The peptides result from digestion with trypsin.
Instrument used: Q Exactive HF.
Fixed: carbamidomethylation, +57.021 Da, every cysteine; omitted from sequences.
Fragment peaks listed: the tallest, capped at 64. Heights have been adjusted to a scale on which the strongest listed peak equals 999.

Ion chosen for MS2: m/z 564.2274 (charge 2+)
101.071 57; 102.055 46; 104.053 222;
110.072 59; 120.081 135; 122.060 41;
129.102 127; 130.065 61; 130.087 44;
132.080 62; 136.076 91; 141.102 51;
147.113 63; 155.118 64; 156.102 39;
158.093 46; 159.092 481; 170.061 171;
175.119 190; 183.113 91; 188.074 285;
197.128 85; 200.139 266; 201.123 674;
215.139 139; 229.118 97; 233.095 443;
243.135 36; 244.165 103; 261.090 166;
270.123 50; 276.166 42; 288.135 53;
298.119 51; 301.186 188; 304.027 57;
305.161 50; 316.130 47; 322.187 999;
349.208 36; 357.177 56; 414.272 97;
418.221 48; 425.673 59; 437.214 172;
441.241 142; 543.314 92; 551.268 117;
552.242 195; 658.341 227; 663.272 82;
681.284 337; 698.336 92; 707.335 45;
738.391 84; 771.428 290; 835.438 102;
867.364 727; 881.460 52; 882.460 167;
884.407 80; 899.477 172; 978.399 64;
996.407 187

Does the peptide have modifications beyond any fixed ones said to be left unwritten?
Negative.

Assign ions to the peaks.
m/z 175.119: y1+
m/z 322.187: y2+
m/z 437.214: y3+
m/z 552.242: y4+
m/z 681.284: y5+
m/z 867.364: y6+
m/z 996.407: y7+
m/z 261.090: b2+
m/z 158.093: y1-NH3+
m/z 305.161: y2-NH3+
m/z 663.272: y5-H2O+
m/z 425.673: y6-NH3++
m/z 978.399: y7-H2O+
m/z 233.095: a2+
m/z 288.135: int EW-CO
m/z 298.119: int EW-H2O
m/z 316.130: int EW
m/z 102.055: immonium E
m/z 104.053: immonium M
m/z 120.081: immonium F
m/z 159.092: immonium W

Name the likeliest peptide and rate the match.
- MEWEDDFR (confidence 0.99)

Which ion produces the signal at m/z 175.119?
m/z 175.119 is identified as y1+, representing the last residue (R), charge 1+.

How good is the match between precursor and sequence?
Theoretical m/z 564.2268; mass error +1.1 ppm.